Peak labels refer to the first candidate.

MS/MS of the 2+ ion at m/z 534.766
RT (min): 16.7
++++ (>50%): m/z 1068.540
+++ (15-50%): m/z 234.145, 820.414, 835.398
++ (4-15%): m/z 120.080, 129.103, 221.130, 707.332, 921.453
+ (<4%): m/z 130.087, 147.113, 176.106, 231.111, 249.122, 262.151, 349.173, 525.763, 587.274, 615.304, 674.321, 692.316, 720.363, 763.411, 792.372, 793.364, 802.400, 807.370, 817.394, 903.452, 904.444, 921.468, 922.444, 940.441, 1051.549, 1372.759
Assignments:
- immonium F, 120.080
- y1-H2O, 129.103
- y1-NH3, 130.087
- y1, 147.113
- a2, 221.130
- b2-H2O, 231.111
- y2, 234.145
- b2, 249.122
- y3, 349.173
- prec-H2O^2+, 525.763
- y6, 707.332
- b6, 720.363
- y7-H2O, 802.400
- b7-H2O, 817.394
- y7, 820.414
- b7, 835.398
- y8-H2O, 903.452
- y8-NH3, 904.444
- y8, 921.468
- b8, 922.444
- prec, 1068.540
Candidates:
  FTISRDDSK | 0.99
Mods: none
Elemental formula: C45H73N13O17
Monoisotopic mass: 1067.5247 Da
Measured neutral mass: 1067.517 Da

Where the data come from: Organisms in this study: Homo sapiens and Trypanosoma cruzi cruzi. Digested with trypsin. Acquisition instrument: TripleTOF 6600.